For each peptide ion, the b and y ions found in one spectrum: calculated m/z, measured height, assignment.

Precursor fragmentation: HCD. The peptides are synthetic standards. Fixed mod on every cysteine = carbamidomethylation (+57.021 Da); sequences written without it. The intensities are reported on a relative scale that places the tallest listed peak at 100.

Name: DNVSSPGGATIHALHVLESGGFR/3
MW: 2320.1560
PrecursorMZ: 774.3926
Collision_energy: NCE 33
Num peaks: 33
175.119 5 y1
230.077 100 b2
322.187 3 y2
329.146 22 b3
379.209 1 y3
416.178 4 b4
436.230 2 y4
501.262 3 y9^2
503.210 1 b5
523.262 12 y5
557.804 1 y10^2
593.322 1 y11^2
652.305 8 y6
661.852 11 y12^2
718.394 4 y13^2
765.389 18 y7
768.918 5 y14^2
804.436 3 y15^2
832.947 8 y16^2
861.458 16 y17^2
864.457 15 y8
909.984 82 y18^2
953.500 19 y19^2
997.016 32 y20^2
1001.516 26 y9
1046.550 4 y21^2
1114.600 21 y10
1185.637 25 y11
1322.696 30 y12
1435.781 5 y13
1536.828 4 y14
1607.865 1 y15
1721.908 2 y17

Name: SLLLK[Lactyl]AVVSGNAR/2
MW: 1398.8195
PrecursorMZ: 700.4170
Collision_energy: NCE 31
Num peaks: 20
175.119 29 y1
201.123 75 b2
246.156 16 y2
314.207 85 b3
360.199 5 y3
417.220 27 y4
427.292 19 b4
487.275 6 y9^2
504.252 59 y5
543.817 4 y10^2
603.321 65 y6
627.408 11 b5
698.445 2 b6
702.389 50 y7
773.426 100 y8
797.513 2 b7
896.582 1 b8
973.543 59 y9
1086.627 27 y10
1199.711 7 y11

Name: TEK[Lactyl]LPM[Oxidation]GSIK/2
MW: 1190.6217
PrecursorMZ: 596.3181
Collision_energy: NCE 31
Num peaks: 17
147.113 59 y1
231.098 28 b2
260.197 5 y2
324.673 2 y6^2
347.229 11 y3
404.250 12 y4
431.214 71 b3
466.723 4 b8^2
481.273 19 y8^2
523.265 6 b9^2
544.298 7 b4
648.339 100 y6
761.423 32 y7
788.386 1 b6
845.407 8 b7
932.439 4 b8
961.539 18 y8

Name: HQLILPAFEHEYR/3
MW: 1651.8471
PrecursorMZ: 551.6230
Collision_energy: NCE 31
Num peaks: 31
175.119 33 y1
246.650 1 b4^2
266.125 62 b2
302.646 42 y4^2
303.192 2 b5^2
338.182 52 y2
351.719 3 b6^2
367.167 3 y5^2
379.209 30 b3
440.701 25 y6^2
460.771 4 b8^2
467.225 23 y3
476.220 8 y7^2
492.293 60 b4
524.746 100 y8^2
581.288 19 y9^2
593.822 5 b10^2
604.284 61 y4
605.377 83 b5
637.830 3 y10^2
658.343 3 b11^2
694.372 9 y11^2
733.326 35 y5
773.467 31 b7
880.395 28 y6
920.535 10 b8
951.432 28 y7
1048.485 69 y8
1049.578 3 b9
1161.569 8 y9
1274.653 4 y10

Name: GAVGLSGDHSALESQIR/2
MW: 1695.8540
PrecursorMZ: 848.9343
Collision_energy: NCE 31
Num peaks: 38
129.066 9 b2
175.119 69 y1
228.134 36 b3
285.156 100 b4
288.203 16 y2
398.240 22 b5
416.262 6 y3
485.272 12 b6
503.294 35 y4
520.778 22 y9^2
533.270 3 b12^2
542.293 6 b7
606.802 20 y11^2
632.336 36 y5
641.307 25 b14^2
650.318 88 y12^2
657.320 13 b8
706.860 9 y13^2
735.371 98 y14^2
745.420 40 y6
784.905 64 y15^2
794.379 36 b9
816.457 44 y7
820.424 13 y16^2
881.411 16 b10
903.489 67 y8
952.448 2 b11
1040.548 43 y9
1065.532 13 b12
1155.575 34 y10
1194.575 18 b13
1212.597 69 y11
1281.607 12 b14
1299.629 79 y12
1409.666 7 b15
1412.713 9 y13
1469.734 15 y14
1522.750 1 b16

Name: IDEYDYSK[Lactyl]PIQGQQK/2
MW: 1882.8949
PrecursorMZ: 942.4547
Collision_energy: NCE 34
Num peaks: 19
147.113 3 y1
229.118 26 b2
275.171 5 y2
358.161 19 b3
403.230 2 y3
460.251 28 y4
499.785 1 y8^2
521.224 3 b4
588.310 18 y5
636.251 6 b5
701.394 4 y6
798.447 100 y7
799.314 1 b6
998.563 17 y8
1085.595 24 y9
1086.463 1 b8
1248.658 14 y10
1363.685 9 y11
1526.749 3 y12

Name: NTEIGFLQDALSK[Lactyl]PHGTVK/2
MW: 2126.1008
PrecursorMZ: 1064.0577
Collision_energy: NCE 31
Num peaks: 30
147.113 24 y1
216.098 68 b2
246.181 3 y2
345.140 58 b3
404.250 23 y4
458.225 21 b4
515.246 19 b5
638.362 100 y6
662.314 23 b6
676.862 4 y12^2
733.404 3 y13^2
745.380 15 b13^2
775.398 13 b7
835.449 12 y15^2
838.478 23 y7
891.991 25 y16^2
903.457 8 b8
925.510 32 y8
956.512 4 y17^2
1007.036 5 y18^2
1018.484 2 b9
1038.594 7 y9
1109.631 19 y10
1202.605 4 b11
1224.658 23 y11
1352.717 22 y12
1465.801 44 y13
1612.869 4 y14
1669.891 15 y15
1723.865 5 b15

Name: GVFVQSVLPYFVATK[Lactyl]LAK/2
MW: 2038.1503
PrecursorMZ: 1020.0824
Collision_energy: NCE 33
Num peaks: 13
147.113 31 y1
157.097 10 b2
304.166 82 b3
403.234 15 b4
531.350 11 y4
618.325 25 b6
632.398 40 y5
703.435 33 y6
802.503 23 y7
1209.688 100 y10
1322.772 42 y11
1421.840 18 y12
1508.872 24 y13

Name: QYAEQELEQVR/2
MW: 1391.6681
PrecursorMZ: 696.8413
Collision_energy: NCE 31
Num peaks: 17
175.119 57 y1
274.187 20 y2
292.129 25 b2
363.166 19 b3
402.246 43 y3
451.241 1 y7^2
492.209 3 b4
531.289 47 y4
620.267 2 b5
644.373 66 y5
749.310 2 b6
773.415 60 y6
901.474 75 y7
1030.516 44 y8
1101.553 100 y9
1218.564 1 b10
1264.617 10 y10